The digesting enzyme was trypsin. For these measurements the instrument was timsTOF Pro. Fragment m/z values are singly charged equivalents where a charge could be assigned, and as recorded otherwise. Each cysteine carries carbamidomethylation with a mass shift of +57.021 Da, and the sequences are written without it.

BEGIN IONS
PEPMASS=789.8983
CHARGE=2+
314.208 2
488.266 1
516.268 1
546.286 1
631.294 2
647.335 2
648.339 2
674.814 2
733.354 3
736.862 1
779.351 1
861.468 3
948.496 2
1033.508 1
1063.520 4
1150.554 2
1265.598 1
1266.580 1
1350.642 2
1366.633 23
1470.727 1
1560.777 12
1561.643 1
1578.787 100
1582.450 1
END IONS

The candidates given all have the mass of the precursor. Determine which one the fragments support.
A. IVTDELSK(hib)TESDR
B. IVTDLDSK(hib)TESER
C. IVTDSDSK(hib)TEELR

Answer: C, IVTDSDSK(hib)TEELR. In terms of matched b and y ions, the counts are 5 for A, 5 for B and 13 for C.

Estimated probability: 90%
Annotation: 1578.787 -> p, 1366.633 -> y11, 1063.520 -> y8, 861.468 -> y6, 733.354 -> y12++, 647.335 -> y5, 631.294 -> b6, 948.496 -> y7, 314.208 -> b3, 674.814 -> y11-H2O++, 1150.554 -> y9, 1265.598 -> y10, 1033.508 -> b9, 546.286 -> y4, 516.268 -> b5